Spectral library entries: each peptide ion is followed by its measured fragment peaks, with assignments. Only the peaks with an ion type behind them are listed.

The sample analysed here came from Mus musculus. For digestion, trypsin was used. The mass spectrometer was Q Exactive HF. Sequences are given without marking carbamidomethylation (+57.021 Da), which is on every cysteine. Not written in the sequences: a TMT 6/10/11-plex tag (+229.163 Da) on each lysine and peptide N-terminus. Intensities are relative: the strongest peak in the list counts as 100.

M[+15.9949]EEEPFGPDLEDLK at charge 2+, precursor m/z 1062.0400
120.081 / 5 [immonium F]
230.170 / 100 [tag ion]
270.108 / 5 [int(GPD)]
302.150 / 2 [int(PFG)]
376.276 / 46 [y1+]
377.206 / 4 [b1+]
442.250 / 19 [b2-CH4SO+]
489.360 / 65 [y2+]
514.230 / 5 [int(PFGPD)]
570.242 / 2 [int(PDLED)]
571.293 / 36 [b3-CH4SO+]
604.388 / 17 [y3+]
635.290 / 6 [b3+]
700.336 / 49 [b4-CH4SO+]
715.417 / 3 [y4-H2O+]
733.431 / 10 [y4+]
736.340 / 2 [a4+]
764.333 / 7 [b4+]
797.387 / 12 [b5-CH4SO+]
846.515 / 21 [y5+]
944.453 / 10 [b6-CH4SO+]
961.536 / 3 [y6+]
1001.475 / 9 [b7-CH4SO+]
1030.036 / 16 [parent-CH4SO++]
1058.592 / 10 [y7+]
1115.618 / 15 [y8+]
1213.557 / 10 [b9-CH4SO+]
1262.675 / 4 [y9+]
1359.738 / 18 [y10+]
1488.773 / 1 [y11+]
1570.715 / 6 [b12-CH4SO+]
Estimated probability: 99%

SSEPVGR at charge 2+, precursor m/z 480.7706
102.055 / 9 [immonium E]
112.087 / 28 [immonium R-NH3]
157.109 / 9 [y1-H2O+]
158.093 / 43 [y1-NH3+]
175.119 / 79 [y1+]
230.170 / 100 [tag ion]
232.141 / 5 [y2+]
289.208 / 5 [a1+]
317.203 / 3 [b1+]
404.234 / 8 [b2+]
411.236 / 6 [y4-NH3+]
428.261 / 21 [y4+]
505.282 / 10 [a3+]
533.277 / 38 [b3+]
630.332 / 6 [b4+]
729.399 / 5 [b5+]
Estimated probability: 98%